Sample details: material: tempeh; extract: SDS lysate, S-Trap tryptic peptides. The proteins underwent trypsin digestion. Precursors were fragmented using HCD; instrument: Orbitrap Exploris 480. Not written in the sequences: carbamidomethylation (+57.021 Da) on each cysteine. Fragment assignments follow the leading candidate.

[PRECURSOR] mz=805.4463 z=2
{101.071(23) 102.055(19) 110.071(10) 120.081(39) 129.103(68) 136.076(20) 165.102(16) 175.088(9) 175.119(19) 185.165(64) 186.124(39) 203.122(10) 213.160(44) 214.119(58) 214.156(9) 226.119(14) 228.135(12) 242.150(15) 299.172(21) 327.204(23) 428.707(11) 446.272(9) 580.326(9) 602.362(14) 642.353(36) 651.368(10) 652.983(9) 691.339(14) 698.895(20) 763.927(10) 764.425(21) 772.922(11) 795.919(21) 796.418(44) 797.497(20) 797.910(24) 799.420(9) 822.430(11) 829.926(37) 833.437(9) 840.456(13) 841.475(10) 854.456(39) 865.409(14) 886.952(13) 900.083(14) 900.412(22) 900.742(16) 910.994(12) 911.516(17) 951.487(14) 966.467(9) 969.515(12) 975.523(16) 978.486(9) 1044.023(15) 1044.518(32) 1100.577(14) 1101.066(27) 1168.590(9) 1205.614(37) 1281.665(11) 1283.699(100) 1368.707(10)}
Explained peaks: a2 186.124 | b2 214.119 | b3 327.204 | y12^2 642.353 | y13^2 698.895 | y7 797.497 | y12 1283.699
Candidate: NVLPSSTNPTRPLTL
Probability correct: 0.35
Measured neutral mass: 1608.878 Da